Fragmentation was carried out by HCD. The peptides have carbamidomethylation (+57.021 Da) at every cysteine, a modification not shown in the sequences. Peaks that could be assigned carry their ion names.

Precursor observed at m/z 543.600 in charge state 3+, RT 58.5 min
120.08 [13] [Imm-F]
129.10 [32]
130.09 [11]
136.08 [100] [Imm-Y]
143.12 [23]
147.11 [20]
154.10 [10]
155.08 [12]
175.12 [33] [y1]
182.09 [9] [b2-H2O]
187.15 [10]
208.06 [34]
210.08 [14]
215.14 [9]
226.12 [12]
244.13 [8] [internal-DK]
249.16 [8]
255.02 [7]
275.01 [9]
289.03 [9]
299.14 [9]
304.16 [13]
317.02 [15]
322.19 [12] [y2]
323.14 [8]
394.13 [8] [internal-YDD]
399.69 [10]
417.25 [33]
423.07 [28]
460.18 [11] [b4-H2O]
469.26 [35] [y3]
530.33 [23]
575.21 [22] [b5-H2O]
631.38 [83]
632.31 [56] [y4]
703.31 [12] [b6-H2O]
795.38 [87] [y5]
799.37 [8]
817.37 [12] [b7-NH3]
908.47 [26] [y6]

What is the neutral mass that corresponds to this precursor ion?
1627.778 Da, i.e. (m/z − 1.00728) × 3.

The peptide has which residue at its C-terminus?
That is arginine (R).

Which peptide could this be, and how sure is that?
QAYDDKIYYFFR, 99%

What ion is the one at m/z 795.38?
At m/z 795.38 the ion is y5, which denotes the last 5 residues (YYFFR), charge 1+.